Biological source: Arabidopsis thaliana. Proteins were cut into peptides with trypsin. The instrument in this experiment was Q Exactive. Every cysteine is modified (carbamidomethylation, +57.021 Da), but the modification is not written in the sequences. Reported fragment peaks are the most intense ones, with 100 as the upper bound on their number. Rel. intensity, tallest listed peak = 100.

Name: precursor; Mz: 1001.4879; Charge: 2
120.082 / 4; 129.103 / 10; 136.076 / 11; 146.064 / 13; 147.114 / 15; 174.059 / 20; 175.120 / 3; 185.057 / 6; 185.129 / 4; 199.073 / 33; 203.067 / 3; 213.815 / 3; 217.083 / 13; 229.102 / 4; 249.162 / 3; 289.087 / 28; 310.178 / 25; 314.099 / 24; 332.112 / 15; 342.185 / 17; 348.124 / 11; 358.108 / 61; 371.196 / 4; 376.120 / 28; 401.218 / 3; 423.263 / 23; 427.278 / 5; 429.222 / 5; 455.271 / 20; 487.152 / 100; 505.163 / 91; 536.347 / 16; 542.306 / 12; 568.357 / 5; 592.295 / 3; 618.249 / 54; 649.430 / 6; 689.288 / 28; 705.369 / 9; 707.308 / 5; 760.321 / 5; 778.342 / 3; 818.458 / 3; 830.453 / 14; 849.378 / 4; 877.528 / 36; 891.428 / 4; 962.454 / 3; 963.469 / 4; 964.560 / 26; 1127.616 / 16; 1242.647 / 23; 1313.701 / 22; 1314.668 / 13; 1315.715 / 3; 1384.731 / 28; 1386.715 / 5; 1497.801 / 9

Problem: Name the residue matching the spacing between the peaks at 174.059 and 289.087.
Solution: The separation is 115.028, consistent with aspartate (D) at residue mass 115.027.

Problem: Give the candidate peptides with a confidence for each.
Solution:
* [Acetyl]-MDSEIAADYSPMLIIYK | 99%

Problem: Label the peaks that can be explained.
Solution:
147.114: y1+
310.178: y2+
423.263: y3+
536.347: y4+
649.430: y5+
877.528: y7+
964.560: y8+
1127.616: y9+
1242.647: y10+
1313.701: y11+
1384.731: y12+
1497.801: y13+
174.059: b1+
289.087: b2+
376.120: b3+
505.163: b4+
618.249: b5+
689.288: b6+
760.321: b7+
129.103: y1-H2O+
358.108: b3-H2O+
487.152: b4-H2O+
146.064: a1+
348.124: a3+
185.057: internal DS-H2O
185.129: internal IA
199.073: internal SE-H2O
203.067: internal DS
217.083: internal SE
229.102: internal PM
314.099: internal DSE-H2O
332.112: internal DSE
342.185: internal PML
371.196: internal IAAD
429.222: internal SPML
455.271: internal PMLI
568.357: internal PMLII
136.076: Y immonium

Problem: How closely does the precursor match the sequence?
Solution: Expected m/z 1001.4810; deviation +6.9 ppm.